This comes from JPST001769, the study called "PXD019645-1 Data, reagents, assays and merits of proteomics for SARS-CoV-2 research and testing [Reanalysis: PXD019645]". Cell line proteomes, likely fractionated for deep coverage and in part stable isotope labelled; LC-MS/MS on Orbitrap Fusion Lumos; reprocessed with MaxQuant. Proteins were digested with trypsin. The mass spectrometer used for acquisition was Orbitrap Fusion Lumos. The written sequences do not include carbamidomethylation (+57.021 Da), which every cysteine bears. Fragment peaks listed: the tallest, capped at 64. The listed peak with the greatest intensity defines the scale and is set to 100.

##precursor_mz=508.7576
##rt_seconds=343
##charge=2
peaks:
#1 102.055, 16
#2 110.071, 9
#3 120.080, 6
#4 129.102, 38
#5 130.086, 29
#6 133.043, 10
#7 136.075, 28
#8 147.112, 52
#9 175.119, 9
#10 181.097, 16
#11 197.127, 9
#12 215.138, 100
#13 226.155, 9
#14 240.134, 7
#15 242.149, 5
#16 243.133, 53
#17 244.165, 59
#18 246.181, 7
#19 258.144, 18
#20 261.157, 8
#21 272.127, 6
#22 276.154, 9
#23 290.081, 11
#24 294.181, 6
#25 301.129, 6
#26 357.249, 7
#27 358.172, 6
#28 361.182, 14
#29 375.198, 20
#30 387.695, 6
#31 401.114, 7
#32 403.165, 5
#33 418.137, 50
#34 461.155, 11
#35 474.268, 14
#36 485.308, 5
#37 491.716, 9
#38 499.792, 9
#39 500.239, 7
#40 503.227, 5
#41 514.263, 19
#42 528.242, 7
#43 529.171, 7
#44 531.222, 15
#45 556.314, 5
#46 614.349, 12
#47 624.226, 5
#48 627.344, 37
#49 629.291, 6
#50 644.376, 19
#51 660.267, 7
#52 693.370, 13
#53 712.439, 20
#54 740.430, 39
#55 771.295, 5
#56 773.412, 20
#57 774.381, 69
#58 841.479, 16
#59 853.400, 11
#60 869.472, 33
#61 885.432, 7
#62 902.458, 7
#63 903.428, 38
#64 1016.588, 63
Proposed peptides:
#1 LECEQIPK: almost certain
Modifications: only the fixed ones
Matched intensity: 50%
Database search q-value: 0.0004
Measured neutral mass: 1015.501 Da
Peak assignments:
  102.06 imm. E
  129.10 y(1)-H2O
  130.09 y(1)-NH3
  133.04 imm. C(cam)
  147.11 y(1)
  215.14 a(2)
  226.16 y(2)-H2O
  243.13 b(2)
  244.17 y(2)
  357.25 y(3)
  387.70 y(6)^2+
  403.17 b(3)
  418.14 internal CEQ
  485.31 y(4)
  500.24 precursor-NH3^2+
  531.22 internal CEQI
  614.35 y(5)
  660.27 b(5)
  774.38 y(6)
  903.43 y(7)